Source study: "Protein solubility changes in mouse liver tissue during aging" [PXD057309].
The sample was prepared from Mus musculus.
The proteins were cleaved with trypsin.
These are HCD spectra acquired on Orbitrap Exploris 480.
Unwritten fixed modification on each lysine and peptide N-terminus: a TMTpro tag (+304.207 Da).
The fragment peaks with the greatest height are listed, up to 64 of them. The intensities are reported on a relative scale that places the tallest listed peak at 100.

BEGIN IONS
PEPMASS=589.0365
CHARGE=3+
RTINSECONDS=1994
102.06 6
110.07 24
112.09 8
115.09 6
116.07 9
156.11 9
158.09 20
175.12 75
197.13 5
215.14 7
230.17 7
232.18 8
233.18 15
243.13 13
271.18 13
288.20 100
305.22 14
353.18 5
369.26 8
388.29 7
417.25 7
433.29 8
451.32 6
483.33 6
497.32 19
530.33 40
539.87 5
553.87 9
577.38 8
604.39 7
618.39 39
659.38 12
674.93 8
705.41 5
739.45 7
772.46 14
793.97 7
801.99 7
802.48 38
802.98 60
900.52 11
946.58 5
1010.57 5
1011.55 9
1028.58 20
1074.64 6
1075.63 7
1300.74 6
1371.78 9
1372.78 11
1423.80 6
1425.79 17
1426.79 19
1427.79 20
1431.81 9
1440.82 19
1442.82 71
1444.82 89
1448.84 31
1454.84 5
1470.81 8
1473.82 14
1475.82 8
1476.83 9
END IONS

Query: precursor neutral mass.
1764.088 Da, i.e. (m/z − 1.00728) × 3.

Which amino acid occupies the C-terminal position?
That is arginine (R).

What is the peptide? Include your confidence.
#1 KQQLEIELR (confidence 0.99)

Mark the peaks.
m/z 102.06: imm E
m/z 112.09: imm R-NH3
m/z 158.09: y1-NH3
m/z 175.12: y1
m/z 271.18: y2-NH3
m/z 288.20: y2
m/z 305.22: tag ion
m/z 369.26: b1^2
m/z 417.25: y3
m/z 433.29: b2^2
m/z 497.32: b3^2
m/z 530.33: y4
m/z 553.87: b4^2
m/z 618.39: b5^2
m/z 659.38: y5
m/z 674.93: b6^2
m/z 739.45: b7^2
m/z 772.46: y6
m/z 900.52: y7
m/z 1010.57: y8-H2O
m/z 1011.55: y8-NH3
m/z 1028.58: y8

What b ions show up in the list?
b1, b2, b3, b4, b5, b6 and b7.

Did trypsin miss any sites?
It contains 1, located after K1.

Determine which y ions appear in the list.
y1, y2, y3, y4, y5, y6, y7 and y8.

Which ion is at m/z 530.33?
The peak at m/z 530.33 belongs to y4, i.e. the last 4 residues (IELR), charge 1+.